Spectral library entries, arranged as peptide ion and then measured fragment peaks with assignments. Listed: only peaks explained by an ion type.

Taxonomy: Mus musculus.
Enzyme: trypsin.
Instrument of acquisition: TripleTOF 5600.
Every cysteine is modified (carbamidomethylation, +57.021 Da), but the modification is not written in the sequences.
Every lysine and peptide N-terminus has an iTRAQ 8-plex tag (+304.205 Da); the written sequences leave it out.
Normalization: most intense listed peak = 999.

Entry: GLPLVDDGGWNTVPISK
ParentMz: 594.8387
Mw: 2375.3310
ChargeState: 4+
159.091 (418) imm. W,
183.148 (236) internal LP-CO,
211.143 (113) internal LP,
301.130 (48) internal WN,
310.214 (28) internal PLV,
345.105 (40) internal DDGG,
362.232 (561) b1,
447.318 (256) a2,
451.317 (226) y1,
475.317 (999) b2,
520.334 (32) y2-H2O,
538.349 (258) y2,
540.263 (52) internal PLVDD,
572.369 (44) b3,
651.433 (96) y3,
685.453 (327) b4,
748.482 (543) y4,
784.528 (60) b5,
1014.569 (33) b7,
1128.619 (107) b9
$$$$
Posterior probability: 99%

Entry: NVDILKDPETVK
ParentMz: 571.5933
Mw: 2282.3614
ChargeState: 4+
185.091 (30) internal DP-CO,
201.121 (54) internal TV,
213.086 (54) internal DP,
215.099 (36) internal VD,
227.099 (112) internal PE,
310.136 (90) internal PET-H2O,
328.150 (48) internal PET,
391.253 (31) a1,
419.252 (538) b1,
451.313 (537) y1,
490.321 (66) a2,
518.320 (164) b2,
548.330 (157) internal KD,
550.381 (152) y2,
616.335 (46) b3-NH3,
633.348 (999) b3,
651.430 (155) y3,
661.410 (110) internal LKD,
746.431 (223) b4,
762.462 (44) y4-H2O,
774.427 (24) internal KDPE,
774.500 (39) internal DILK,
780.476 (43) y4,
859.513 (39) b5,
877.527 (186) y5,
992.540 (27) y6,
1291.819 (88) b6,
1406.847 (218) b7,
1424.833 (27) y7,
1537.939 (24) y8,
1632.947 (36) b9,
1715.991 (25) b10-H2O
$$$$
Posterior probability: 99%

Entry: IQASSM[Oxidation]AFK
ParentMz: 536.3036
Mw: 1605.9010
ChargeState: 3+
101.072 (68) imm. Q,
305.211 (302) cleaved tag,
390.297 (133) a1,
418.294 (999) b1,
451.314 (717) y1,
518.357 (101) a2,
546.351 (871) b2,
589.393 (54) a3,
598.381 (488) y2,
617.392 (77) b3,
669.416 (296) y3,
676.424 (34) a4,
686.408 (168) b4-H2O,
704.419 (145) b4,
763.456 (38) a5,
773.439 (273) b5-H2O,
774.430 (39) b5-NH3,
791.460 (85) b5,
920.474 (31) b6-H2O,
938.491 (47) b6,
1009.522 (31) b7
$$$$
Posterior probability: 99%

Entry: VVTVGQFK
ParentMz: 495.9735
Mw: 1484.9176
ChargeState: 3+
285.156 (40) internal VGQ,
305.210 (283) cleaved tag,
376.281 (155) a1,
404.278 (999) b1,
451.316 (708) y1,
475.356 (52) a2,
503.346 (502) b2,
576.398 (35) a3,
586.386 (44) b3-H2O,
598.381 (327) y2,
604.394 (353) b3,
685.451 (66) b4-H2O,
703.457 (45) b4,
709.415 (42) y3-NH3,
726.440 (37) y3,
760.476 (70) b5,
766.431 (45) y4-NH3,
783.465 (104) y4
$$$$
Posterior probability: 99%

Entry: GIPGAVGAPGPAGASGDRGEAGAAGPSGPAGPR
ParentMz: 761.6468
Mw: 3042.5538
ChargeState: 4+
252.135 (57) internal PGP,
255.143 (69) y2-NH3,
283.138 (65) internal GAPG,
305.212 (44) cleaved tag,
312.162 (65) y3-NH3,
329.195 (39) y3,
362.228 (599) b1,
382.207 (73) internal PGAVG,
447.320 (326) a2,
475.314 (999) b2,
497.286 (81) y5,
537.285 (67) y6-NH3,
554.303 (92) y6,
629.394 (317) b4,
641.342 (70) y7,
700.425 (424) b5,
706.343 (39) y25+++,
721.366 (49) y8-NH3,
738.400 (162) y8,
795.408 (187) y9,
799.491 (103) b6,
856.526 (230) b7,
866.449 (123) y10,
927.559 (233) b8,
933.442 (118) y22++,
937.486 (44) y11,
981.974 (112) y23++,
994.515 (107) y12,
1010.486 (131) y24++,
1059.015 (222) y25++,
1065.559 (77) y13,
1123.050 (90) y27++,
1194.593 (44) y14,
1251.620 (149) y15,
1390.669 (32) y16-NH3,
1407.714 (140) y16,
1666.778 (93) y19,
1737.827 (83) y20,
1776.830 (45) y21-H2O,
1794.850 (212) y21,
2001.954 (45) y24-H2O
$$$$
Posterior probability: 99%